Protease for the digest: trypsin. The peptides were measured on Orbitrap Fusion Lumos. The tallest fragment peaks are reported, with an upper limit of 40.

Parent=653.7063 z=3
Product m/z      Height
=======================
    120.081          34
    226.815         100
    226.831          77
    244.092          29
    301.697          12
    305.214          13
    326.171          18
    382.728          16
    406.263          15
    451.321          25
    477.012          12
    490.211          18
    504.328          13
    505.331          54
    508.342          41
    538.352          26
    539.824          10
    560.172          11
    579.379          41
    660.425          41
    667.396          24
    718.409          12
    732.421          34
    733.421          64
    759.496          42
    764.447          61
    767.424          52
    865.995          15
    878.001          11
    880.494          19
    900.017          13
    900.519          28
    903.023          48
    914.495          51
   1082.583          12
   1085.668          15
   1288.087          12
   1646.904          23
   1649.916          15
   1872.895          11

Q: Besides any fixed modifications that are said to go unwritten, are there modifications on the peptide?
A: Yes. To be listed: a TMTpro tag on the N-terminus and a TMTpro tag on K12.

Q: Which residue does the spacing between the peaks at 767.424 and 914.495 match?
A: The residue matching the gap of 147.071 is phenylalanine (F), residue mass 147.068.

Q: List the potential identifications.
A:
1. (tmtpro)-SFDLFPALPESK(tmtpro) - 99%

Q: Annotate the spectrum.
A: 120.08 = immonium F, 305.21 = whole tag, 382.73 = y4²⁺, 451.32 = y1, 538.35 = y2, 667.40 = y3, 764.45 = y4, 767.42 = b4, 914.50 = b5, 1082.58 = b7

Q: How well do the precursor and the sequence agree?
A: The mass error is -2.0 ppm, as the calculated m/z is 653.7076.

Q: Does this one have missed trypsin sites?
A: No missed cleavages.